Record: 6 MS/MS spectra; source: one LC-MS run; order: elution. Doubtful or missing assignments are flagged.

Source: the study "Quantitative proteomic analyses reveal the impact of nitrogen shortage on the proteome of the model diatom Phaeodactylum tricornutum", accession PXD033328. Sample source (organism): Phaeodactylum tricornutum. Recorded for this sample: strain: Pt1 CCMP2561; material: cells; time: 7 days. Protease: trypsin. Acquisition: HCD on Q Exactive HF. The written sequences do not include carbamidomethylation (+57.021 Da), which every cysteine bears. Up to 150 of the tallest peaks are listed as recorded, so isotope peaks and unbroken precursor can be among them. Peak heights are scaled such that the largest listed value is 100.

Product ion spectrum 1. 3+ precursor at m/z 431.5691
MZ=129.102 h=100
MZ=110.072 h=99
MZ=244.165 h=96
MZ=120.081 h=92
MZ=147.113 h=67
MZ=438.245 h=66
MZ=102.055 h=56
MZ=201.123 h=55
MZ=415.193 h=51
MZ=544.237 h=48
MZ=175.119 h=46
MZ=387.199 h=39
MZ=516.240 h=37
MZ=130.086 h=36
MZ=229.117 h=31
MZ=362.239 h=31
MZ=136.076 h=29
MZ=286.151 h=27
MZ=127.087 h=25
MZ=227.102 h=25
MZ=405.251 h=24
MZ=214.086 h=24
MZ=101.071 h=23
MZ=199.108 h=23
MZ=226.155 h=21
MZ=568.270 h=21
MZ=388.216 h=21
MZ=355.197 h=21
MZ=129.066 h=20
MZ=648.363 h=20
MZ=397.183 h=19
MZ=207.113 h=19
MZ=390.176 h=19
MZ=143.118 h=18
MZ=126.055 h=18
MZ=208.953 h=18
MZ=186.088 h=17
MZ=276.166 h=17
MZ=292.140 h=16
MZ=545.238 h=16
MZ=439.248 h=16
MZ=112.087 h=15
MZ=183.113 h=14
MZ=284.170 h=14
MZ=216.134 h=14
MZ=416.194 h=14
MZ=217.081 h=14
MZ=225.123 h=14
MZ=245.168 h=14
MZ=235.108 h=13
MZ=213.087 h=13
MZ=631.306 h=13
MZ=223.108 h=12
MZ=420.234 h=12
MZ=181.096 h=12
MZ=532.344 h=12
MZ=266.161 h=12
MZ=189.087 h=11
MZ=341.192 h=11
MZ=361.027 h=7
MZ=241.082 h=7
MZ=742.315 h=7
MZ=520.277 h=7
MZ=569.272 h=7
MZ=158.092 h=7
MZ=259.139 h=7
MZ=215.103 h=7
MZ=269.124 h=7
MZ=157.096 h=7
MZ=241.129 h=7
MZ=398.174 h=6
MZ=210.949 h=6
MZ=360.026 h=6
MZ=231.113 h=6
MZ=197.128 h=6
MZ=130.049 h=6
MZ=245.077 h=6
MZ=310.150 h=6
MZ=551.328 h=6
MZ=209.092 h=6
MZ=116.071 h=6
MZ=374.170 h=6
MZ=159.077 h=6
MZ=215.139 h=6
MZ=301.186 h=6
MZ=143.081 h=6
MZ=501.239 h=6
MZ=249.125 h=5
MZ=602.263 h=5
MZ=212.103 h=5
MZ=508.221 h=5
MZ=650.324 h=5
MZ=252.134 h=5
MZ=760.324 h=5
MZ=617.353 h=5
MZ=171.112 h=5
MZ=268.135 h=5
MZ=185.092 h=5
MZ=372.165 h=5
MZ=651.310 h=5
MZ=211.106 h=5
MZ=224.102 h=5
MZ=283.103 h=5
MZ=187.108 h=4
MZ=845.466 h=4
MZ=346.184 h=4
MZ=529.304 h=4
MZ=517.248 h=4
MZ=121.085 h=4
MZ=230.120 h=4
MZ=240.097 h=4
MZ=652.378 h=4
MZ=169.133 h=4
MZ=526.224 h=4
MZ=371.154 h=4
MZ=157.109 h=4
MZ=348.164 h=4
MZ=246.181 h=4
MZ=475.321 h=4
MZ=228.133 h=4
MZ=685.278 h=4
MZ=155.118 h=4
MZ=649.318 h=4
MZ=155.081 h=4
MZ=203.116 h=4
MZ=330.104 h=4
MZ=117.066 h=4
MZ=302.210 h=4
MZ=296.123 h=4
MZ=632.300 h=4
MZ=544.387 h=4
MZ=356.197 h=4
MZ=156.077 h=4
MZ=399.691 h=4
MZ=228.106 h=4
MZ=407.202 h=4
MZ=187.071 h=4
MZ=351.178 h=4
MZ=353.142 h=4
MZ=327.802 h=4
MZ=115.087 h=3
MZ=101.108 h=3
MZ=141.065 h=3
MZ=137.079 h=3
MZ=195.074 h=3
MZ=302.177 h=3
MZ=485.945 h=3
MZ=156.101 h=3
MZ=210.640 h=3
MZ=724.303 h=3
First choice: VEVGAGQTLPGHK
Certainty: probable
Precursor mass error: -2.3 ppm; Share of listed intensity explained: 32%; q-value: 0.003; Residues the ladder does not order: V1-E2, V3-Q7
Assignments:
m/z 129.102: y(1)-H2O
m/z 110.072: Imm-H
m/z 147.113: y(1)
m/z 438.245: y(4)
m/z 102.055: Imm-E
m/z 201.123: a(2)
m/z 130.086: y(1)-NH3
m/z 229.117: b(2)
m/z 101.071: Imm-Q
m/z 186.088: internal GAG
m/z 276.166: y(5)++
m/z 292.140: internal PGH
m/z 439.248: y(4) isotope
m/z 284.170: y(2)
m/z 420.234: y(4)-H2O
m/z 266.161: y(2)-H2O
m/z 341.192: y(3)
m/z 551.328: y(5)
m/z 211.106: b(2)-H2O
m/z 230.120: b(2) isotope
m/z 652.378: y(6)
m/z 228.133: internal VGA
m/z 101.108: Imm-K
Probably co-isolated: REEEPEFEPK, charge 3, m/z 430.54; its peaks: y(2) 244.165, b(2) 286.151, b(3) 415.193, y(4) 520.277, b(4) 544.237, y(5) 649.318

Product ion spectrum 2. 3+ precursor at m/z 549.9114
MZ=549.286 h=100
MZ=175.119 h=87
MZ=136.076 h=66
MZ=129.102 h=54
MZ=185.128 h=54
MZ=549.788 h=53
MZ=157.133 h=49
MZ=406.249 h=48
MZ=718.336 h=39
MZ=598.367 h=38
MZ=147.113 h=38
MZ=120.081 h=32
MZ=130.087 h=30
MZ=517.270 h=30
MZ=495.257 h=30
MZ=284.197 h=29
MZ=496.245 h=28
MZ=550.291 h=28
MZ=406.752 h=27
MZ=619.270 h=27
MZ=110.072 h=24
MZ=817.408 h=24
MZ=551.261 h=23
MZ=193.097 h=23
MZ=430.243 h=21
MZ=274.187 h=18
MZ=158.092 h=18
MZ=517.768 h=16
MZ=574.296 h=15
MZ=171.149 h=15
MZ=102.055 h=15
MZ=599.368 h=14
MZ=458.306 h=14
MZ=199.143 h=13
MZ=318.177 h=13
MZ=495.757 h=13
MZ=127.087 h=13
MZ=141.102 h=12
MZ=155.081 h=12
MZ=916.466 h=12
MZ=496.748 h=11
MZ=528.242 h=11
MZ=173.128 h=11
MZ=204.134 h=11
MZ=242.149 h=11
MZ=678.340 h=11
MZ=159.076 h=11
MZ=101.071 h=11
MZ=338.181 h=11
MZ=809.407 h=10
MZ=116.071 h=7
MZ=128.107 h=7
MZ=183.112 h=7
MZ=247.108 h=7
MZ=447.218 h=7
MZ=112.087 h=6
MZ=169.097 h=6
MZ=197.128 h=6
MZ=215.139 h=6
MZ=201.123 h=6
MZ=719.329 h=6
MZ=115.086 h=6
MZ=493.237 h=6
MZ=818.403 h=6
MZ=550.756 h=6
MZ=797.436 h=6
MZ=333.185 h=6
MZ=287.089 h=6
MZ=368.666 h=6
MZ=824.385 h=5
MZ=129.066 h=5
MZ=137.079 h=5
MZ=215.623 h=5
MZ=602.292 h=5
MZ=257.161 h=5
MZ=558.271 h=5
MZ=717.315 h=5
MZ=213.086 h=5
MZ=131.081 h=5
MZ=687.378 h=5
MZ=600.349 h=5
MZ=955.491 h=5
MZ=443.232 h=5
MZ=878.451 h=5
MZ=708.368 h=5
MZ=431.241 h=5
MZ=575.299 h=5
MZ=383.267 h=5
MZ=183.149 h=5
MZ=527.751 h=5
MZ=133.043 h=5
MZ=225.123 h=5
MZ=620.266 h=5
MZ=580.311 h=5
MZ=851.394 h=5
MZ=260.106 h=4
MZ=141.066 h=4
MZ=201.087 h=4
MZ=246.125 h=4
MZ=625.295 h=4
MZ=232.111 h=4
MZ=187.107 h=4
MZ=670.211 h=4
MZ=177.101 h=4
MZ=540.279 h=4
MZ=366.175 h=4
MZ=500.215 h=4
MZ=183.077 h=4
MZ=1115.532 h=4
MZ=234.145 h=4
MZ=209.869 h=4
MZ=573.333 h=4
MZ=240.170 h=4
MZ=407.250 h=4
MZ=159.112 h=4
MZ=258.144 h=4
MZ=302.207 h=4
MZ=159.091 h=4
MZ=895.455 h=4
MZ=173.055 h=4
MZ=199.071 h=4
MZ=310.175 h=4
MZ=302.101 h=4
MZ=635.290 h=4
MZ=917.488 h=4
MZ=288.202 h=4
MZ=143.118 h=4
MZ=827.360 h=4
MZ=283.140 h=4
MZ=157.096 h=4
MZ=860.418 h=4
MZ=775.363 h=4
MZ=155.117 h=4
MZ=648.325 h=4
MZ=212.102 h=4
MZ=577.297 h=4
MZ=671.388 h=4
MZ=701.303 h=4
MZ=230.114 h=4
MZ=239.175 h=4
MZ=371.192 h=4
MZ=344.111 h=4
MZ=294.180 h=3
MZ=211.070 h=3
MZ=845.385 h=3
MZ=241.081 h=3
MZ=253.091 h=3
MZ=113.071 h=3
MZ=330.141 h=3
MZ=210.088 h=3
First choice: DGTCVCSASHDGLIR
Certainty: likely
Assignments:
m/z 175.119: y(1)
m/z 110.072: Imm-H
m/z 158.092: y(1)-NH3
m/z 458.306: y(4)
m/z 112.087: Imm-R-NH3
m/z 797.436: y(7)
m/z 558.271: y(10)++
m/z 955.491: y(9)
m/z 133.043: Imm-C(cam)
m/z 1115.532: y(10)
m/z 573.333: y(5)
m/z 173.055: b(2)
m/z 288.202: y(2)
Probably co-isolated: AIVVVGDENGK, charge 2, m/z 550.80; its peaks: y(1) 147.113, b(2) 185.128, y(2) 204.134, b(3) 284.197, y(3) 318.177, b(4) 383.267, y(4) 447.218, y(6) 619.270, y(7) 718.336, y(8) 817.408

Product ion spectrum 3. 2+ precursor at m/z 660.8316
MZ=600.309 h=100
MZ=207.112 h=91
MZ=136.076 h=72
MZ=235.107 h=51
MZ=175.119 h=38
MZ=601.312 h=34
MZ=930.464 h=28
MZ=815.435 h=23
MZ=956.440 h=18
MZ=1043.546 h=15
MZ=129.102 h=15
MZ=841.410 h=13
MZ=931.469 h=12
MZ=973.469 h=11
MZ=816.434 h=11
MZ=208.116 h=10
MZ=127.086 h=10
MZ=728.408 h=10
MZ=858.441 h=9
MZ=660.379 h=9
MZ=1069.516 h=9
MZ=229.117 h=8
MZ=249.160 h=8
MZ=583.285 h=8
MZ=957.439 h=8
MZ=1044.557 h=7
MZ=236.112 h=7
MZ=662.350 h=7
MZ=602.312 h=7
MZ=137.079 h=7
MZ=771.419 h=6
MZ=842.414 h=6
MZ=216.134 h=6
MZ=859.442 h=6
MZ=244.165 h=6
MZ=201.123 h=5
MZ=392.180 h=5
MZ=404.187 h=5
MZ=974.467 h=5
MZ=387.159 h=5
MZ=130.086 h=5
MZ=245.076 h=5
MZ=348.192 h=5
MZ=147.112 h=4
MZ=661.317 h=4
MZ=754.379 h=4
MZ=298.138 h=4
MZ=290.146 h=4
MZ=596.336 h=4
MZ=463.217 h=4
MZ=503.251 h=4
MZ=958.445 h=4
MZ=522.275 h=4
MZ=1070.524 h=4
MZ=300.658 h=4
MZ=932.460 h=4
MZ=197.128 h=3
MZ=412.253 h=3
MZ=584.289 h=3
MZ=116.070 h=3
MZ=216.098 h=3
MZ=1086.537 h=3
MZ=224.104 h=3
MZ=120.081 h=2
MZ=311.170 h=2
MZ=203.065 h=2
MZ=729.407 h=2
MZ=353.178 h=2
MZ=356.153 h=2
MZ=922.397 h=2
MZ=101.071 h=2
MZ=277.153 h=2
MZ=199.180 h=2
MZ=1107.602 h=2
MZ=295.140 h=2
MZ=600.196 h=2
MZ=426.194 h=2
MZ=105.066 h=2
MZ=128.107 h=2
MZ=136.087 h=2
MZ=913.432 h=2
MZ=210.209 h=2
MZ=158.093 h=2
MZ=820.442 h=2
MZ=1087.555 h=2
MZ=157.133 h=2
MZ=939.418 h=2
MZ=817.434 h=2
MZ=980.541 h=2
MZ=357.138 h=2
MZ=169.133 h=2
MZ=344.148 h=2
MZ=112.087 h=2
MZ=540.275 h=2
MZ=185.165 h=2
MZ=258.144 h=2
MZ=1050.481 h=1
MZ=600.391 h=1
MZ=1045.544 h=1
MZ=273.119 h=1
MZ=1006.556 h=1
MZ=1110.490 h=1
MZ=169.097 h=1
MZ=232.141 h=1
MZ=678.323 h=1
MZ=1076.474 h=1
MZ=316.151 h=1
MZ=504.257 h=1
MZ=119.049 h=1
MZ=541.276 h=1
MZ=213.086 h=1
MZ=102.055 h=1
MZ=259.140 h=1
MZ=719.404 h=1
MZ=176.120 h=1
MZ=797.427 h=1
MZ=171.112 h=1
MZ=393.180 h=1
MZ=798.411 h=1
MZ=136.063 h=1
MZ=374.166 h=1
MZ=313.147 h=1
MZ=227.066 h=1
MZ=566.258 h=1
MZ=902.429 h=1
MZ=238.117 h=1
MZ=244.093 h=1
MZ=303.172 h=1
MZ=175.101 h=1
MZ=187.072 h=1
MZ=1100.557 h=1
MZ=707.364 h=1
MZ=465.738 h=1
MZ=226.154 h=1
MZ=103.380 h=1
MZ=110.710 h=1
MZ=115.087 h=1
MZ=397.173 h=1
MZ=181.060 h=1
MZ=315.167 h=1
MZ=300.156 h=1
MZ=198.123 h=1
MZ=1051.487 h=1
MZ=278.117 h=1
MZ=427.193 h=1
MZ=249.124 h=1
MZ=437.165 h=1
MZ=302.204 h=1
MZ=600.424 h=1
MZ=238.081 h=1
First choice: not identified

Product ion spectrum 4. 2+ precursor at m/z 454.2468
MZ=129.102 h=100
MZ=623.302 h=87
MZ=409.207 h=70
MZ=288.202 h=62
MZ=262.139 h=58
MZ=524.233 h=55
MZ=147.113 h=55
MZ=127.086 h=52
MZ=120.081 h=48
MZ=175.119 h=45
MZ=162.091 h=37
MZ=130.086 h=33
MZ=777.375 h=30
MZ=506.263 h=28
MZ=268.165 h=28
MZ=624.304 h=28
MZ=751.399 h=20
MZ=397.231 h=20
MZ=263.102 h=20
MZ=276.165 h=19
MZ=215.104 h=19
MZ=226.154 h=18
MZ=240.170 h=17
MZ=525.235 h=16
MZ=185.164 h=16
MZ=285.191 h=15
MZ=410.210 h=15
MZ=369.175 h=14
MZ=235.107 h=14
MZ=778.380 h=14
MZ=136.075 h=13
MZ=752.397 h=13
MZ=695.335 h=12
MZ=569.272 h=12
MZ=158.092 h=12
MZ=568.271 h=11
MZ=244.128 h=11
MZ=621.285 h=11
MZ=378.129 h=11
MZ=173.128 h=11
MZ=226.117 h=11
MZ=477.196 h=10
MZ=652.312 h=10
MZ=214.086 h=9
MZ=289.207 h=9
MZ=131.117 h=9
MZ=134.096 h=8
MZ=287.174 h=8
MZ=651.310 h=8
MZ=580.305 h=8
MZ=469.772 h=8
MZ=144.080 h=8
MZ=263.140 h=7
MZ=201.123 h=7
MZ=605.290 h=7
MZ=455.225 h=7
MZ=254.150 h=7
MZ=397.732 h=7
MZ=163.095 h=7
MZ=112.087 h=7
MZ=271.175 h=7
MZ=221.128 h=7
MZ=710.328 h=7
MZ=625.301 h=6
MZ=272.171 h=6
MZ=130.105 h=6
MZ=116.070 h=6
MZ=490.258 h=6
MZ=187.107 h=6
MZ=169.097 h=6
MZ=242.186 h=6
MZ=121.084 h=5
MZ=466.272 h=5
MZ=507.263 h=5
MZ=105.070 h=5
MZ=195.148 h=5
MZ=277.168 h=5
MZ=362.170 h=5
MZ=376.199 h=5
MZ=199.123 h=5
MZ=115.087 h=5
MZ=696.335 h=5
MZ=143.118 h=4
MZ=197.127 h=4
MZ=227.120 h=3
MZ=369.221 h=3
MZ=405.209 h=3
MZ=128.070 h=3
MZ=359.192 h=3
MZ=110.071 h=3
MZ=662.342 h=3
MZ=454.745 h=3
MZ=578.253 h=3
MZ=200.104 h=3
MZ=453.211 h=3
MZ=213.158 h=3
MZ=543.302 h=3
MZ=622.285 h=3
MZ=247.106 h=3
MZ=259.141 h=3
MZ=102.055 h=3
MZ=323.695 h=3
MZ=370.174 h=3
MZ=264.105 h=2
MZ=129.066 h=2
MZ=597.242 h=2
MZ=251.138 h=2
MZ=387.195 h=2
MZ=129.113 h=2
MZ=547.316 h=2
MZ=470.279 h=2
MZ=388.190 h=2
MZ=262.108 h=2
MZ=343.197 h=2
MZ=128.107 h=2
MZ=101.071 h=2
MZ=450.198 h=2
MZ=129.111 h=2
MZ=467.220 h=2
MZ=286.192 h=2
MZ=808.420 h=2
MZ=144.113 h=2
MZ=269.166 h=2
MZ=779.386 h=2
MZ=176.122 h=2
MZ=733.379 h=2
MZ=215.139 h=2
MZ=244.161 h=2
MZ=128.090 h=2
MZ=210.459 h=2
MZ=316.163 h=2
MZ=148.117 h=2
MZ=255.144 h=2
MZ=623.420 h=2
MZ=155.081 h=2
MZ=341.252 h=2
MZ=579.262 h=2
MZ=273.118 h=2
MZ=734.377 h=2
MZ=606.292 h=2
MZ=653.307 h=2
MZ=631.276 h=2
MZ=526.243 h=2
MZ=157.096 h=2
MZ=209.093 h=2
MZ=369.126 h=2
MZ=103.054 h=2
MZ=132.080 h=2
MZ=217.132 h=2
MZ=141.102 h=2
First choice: VLDIYER
Certainty: likely
Assignments:
m/z 175.119: y(1)
m/z 185.164: a(2)
m/z 136.075: Imm-Y
m/z 695.335: y(5)
m/z 158.092: y(1)-NH3
m/z 580.305: y(4)
m/z 112.087: Imm-R-NH3
m/z 195.148: b(2)-H2O
m/z 696.335: y(5) isotope
m/z 213.158: b(2)
m/z 102.055: Imm-E
m/z 129.113: Imm-R
m/z 450.198: y(3)-NH3
m/z 467.220: y(3)
m/z 808.420: y(6)
m/z 176.122: y(1) isotope
m/z 733.379: b(6)
m/z 734.377: b(6) isotope

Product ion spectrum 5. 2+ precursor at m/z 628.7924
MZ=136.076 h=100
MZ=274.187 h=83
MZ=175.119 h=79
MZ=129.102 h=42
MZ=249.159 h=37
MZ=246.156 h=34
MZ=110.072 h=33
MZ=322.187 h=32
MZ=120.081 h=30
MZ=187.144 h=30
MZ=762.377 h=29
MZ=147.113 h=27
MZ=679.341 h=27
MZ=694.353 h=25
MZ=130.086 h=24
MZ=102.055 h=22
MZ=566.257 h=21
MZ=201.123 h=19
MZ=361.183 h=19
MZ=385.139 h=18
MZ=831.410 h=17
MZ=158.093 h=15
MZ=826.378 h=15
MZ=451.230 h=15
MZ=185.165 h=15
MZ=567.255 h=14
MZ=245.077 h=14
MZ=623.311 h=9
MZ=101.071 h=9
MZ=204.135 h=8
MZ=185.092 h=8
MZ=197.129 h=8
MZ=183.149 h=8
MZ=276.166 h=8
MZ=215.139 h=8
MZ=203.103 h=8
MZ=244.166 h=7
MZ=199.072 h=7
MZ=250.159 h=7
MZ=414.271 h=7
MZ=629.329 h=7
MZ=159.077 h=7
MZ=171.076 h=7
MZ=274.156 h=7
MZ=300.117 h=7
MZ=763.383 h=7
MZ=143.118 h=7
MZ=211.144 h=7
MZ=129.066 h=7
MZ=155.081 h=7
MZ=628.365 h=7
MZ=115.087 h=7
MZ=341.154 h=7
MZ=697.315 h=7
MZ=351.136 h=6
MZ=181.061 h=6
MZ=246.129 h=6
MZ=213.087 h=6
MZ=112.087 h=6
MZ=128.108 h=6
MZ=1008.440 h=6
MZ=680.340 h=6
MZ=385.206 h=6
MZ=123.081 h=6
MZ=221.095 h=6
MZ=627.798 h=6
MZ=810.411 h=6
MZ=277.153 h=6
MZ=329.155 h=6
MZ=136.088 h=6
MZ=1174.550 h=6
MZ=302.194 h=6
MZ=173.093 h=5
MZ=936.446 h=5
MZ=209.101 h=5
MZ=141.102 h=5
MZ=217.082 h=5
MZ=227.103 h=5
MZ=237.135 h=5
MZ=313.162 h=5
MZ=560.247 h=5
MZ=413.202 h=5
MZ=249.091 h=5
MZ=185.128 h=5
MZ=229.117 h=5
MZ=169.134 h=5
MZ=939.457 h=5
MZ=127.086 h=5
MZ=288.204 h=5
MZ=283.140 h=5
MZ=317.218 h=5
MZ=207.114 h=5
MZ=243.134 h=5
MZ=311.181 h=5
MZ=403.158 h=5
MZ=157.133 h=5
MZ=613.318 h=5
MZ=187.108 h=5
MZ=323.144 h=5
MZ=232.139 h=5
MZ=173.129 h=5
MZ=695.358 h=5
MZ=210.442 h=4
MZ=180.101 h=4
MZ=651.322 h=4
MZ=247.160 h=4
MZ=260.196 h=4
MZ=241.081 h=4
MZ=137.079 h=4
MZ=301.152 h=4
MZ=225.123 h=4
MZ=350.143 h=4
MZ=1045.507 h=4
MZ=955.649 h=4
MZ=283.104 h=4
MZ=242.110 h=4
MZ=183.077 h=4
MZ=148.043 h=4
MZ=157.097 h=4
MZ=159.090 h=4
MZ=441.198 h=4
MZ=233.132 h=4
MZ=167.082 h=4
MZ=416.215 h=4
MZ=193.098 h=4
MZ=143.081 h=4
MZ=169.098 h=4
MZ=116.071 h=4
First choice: ESTLM(+15.99)IDEFR
Certainty: confident
Precursor mass error: -4.1 ppm; Share of listed intensity explained: 25%; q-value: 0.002; Residues the ladder does not order: E1-S2
Assignments:
m/z 175.119: y(1)
m/z 322.187: y(2)
m/z 120.081: Imm-F
m/z 762.377: y(6)-CH4SO
m/z 679.341: y(5)
m/z 102.055: a(1)
m/z 566.257: y(4)
m/z 158.093: y(1)-NH3
m/z 826.378: y(6)
m/z 451.230: y(3)
m/z 567.255: y(4) isotope
m/z 199.072: b(2)-H2O
m/z 300.117: b(3)-H2O
m/z 763.383: y(6)-CH4SO isotope
m/z 112.087: Imm-R-NH3
m/z 680.340: y(5) isotope
m/z 217.082: b(2)
m/z 413.202: b(4)-H2O
m/z 939.457: y(7)

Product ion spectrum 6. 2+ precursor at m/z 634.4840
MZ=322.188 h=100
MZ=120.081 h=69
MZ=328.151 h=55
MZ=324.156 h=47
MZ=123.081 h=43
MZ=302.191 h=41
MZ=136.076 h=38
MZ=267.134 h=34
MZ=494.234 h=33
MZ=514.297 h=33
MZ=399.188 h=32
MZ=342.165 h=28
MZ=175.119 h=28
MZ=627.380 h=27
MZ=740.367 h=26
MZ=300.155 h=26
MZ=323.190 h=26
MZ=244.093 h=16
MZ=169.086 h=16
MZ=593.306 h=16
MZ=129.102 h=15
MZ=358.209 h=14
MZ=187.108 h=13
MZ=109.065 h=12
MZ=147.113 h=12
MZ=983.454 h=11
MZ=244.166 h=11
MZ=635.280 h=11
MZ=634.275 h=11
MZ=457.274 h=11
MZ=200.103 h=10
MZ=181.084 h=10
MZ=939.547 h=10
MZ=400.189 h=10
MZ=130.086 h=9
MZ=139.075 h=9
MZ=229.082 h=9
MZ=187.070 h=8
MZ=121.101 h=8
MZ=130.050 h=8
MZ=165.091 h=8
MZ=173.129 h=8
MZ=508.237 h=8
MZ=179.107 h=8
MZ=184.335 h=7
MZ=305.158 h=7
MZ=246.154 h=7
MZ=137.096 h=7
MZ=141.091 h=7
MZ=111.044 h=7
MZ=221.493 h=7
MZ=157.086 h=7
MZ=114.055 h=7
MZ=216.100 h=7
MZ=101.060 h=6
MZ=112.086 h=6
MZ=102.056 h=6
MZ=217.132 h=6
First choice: none found